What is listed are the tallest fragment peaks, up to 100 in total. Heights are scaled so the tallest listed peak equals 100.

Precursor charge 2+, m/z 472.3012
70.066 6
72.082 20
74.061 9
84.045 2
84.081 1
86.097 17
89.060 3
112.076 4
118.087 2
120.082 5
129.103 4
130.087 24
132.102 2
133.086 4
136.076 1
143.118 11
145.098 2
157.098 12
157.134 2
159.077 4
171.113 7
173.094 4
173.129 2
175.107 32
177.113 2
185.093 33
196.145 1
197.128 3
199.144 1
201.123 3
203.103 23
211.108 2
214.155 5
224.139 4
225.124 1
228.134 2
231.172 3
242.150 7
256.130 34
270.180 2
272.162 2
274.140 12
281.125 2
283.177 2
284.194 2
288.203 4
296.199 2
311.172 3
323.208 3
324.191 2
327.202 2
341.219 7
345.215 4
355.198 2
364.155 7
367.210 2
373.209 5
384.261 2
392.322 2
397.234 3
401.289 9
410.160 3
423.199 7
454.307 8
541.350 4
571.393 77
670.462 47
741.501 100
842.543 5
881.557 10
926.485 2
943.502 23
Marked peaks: y2 +IR at 288.203, y3 +L at 401.289, y5 +VA at 571.393, y6 +V at 670.462, y7 +A at 741.501, y8 +T at 842.543, b2 +TT at 203.103, b3 +A at 274.140, b4 +V at 373.209, y3-NH3 at 384.261, b2-H2O at 185.093, b3-H2O at 256.130, b4-H2O at 355.198, a1 at 74.061, a2 at 175.107, a4 at 345.215, int AV-CO at 143.118, int TA-CO at 145.098, int AV at 171.113, int TA at 173.094, int VV at 199.144, int AVV at 270.180, int TAV at 272.162, int AVVA at 341.219, imm. V at 72.082, imm. L/I at 86.097
Call: TTAVVALIR (very strong, 99%)
PTMs: none
Chemical formula: C42H78N12O12
Calculated monoisotopic mass: 942.5862 Da
Share of listed intensity explained: 70%
Bonds covered: 6 of 8
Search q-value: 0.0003
Protein: Protein phosphatase 1G (PPM1G, O15355)
Protein positions: 329-337
Organism: Homo sapiens
Precursor neutral mass: 942.588 Da
Order not fixed by the main ion series: V5-A6, I8-R9

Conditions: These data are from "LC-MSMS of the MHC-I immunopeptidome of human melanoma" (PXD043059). Source organism: Homo sapiens. The sample: extract: MHC class I immunoprecipitated peptides. The spectra come from peptides that were not subjected to protease digestion. Recorded on orbitrap.